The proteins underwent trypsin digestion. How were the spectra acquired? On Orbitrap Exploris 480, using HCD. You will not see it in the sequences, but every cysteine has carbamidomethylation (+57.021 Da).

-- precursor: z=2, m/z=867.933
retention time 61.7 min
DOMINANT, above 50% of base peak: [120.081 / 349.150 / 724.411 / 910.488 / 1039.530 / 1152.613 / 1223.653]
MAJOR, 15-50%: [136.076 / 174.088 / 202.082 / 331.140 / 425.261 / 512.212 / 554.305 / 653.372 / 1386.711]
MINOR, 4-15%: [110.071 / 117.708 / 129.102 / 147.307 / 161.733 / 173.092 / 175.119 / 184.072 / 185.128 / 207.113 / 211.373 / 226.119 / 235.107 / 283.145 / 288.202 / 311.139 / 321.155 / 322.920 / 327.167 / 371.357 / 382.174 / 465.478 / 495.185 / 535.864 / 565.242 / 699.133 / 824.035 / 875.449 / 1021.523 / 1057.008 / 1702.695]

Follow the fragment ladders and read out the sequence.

In neutral form, the 2+ precursor at m/z 867.933 has a mass of 1733.851 Da.

y ions, from the C-terminus, starting at water plus a proton (19.018):
y1 175.119: +156.101 = R
y2 288.202: +113.083 = L/I
y3 425.261: +137.059 = H
y4 554.305: +129.044 = E
y5 653.372: +99.067 = V
y6 724.411: +71.039 = A
y7 910.488: +186.077 = W
y8 1039.530: +129.042 = E
y9 1152.613: +113.083 = L/I
y10 1223.653: +71.040 = A
y11 1386.711: +163.058 = Y
From the last y ion to the whole peptide (MH+): 348.15 = a gap, left open

In the b series, reading runs from the N-terminus and begins at a proton (1.007):
b2 202.082: +201.075 = a gap that could be N + S
b3 349.150: +147.068 = F
b4 512.212: +163.062 = Y

These singly charged ions give only part of the sequence: [201.075 Da]FYALEWAVEHLR. Each L may be isoleucine.

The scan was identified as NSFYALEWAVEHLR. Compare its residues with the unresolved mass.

201.075 Da is NS, whose residues add up to 201.075.
Its calculated mass is 1733.853 Da, and the precursor gives 1733.851.

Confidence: 99%
Assigned peaks: Imm-H at 110.071 | Imm-F at 120.081 | Imm-Y at 136.076 | a2 at 174.088 | y1 at 175.119 | b2-H2O at 184.072 | internal AL at 185.128 | b2 at 202.082 | internal SF-CO at 207.113 | internal SF at 235.107 | internal FY-CO at 283.145 | y2 at 288.202 | internal FY at 311.139 | a3 at 321.155 | b3-H2O at 331.140 | b3 at 349.150 | internal FYA at 382.174 | y3 at 425.261 | b4-NH3 at 495.185 | b4 at 512.212 | y4 at 554.305 | b5-H2O at 565.242 | y5 at 653.372 | y6 at 724.411 | y7 at 910.488 | y8-H2O at 1021.523 | y8 at 1039.530 | y9 at 1152.613 | y10 at 1223.653 | y11 at 1386.711